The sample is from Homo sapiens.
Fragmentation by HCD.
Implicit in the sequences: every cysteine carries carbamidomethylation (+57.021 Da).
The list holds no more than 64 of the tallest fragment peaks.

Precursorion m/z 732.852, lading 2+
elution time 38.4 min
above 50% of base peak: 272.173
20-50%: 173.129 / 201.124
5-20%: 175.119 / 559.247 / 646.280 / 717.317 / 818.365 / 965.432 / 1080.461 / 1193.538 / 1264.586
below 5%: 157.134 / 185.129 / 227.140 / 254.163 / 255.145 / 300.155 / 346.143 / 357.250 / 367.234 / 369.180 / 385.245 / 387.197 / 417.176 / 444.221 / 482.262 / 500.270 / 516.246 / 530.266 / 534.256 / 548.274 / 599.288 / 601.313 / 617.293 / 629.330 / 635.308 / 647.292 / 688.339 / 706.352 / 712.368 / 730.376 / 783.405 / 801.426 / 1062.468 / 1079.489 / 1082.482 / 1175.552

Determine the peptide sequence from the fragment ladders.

Given a precursor m/z of 732.852 and a charge of 2+, the neutral mass equals 1463.689 Da.

y fragments, read from the C-terminus, starting with one water and one proton (19.018):
y1 175.119: +156.101 = R
y2 272.173: +97.054 = P
y3 387.197: +115.024 = D
y4 444.221: +57.024 = G
y5 559.247: +115.026 = a gap consistent with D
y6 646.280: +87.033 = S
y7 717.317: +71.037 = A
y8 818.365: +101.048 = T
y9 965.432: +147.067 = F
y10 1080.461: +115.029 = D
y12 1264.586: +184.125 = maybe A + L/I; order not shown
The gap from the last y ion to the whole peptide (MH+) is 200.11, which corresponds to maybe L/I + S, or T + V; order not shown

Starting from a proton (1.007), the b series reads from the N-terminus:
b2 201.124: +200.117 = maybe L/I + S, or T + V; order not shown
b4 385.245: +184.121 = maybe A + L/I; order not shown
b5 500.270: +115.025 = D
b? 1193.538: +693.268 = an open gap
End of the b ladder to MH+ - H2O: 253.15 = maybe P + R; order not shown

Combined: (200.117 Da)(184.121 Da)DFTAS(115.026 Da)GDPR. These steps give only the mass of each gap.

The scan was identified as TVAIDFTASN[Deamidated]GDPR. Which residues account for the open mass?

200.117 = TV (calculated 200.116)
184.121 = AI (calculated 184.121)
115.026 = N[Deamidated] (calculated 115.027)
The whole peptide comes to 1463.689 Da, against 1463.689 measured.

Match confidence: 99%
Explained peaks: 175.119 is y1, 272.173 is y2, 387.197 is y3, 444.221 is y4, 559.247 is y5, 646.280 is y6, 717.317 is y7, 818.365 is y8, 965.432 is y9, 1080.461 is y10, 1264.586 is y12, 201.124 is b2, 385.245 is b4, 500.270 is b5, 1193.538 is b12, 254.163 is y2-H2O, 255.145 is y2-NH3, 367.234 is b4-H2O, 482.262 is b5-H2O, 629.330 is b6-H2O, 730.376 is b7-H2O, 173.129 is a2, 357.250 is a4, 157.134 is internal AI-CO, 185.129 is internal AI, 300.155 is internal AID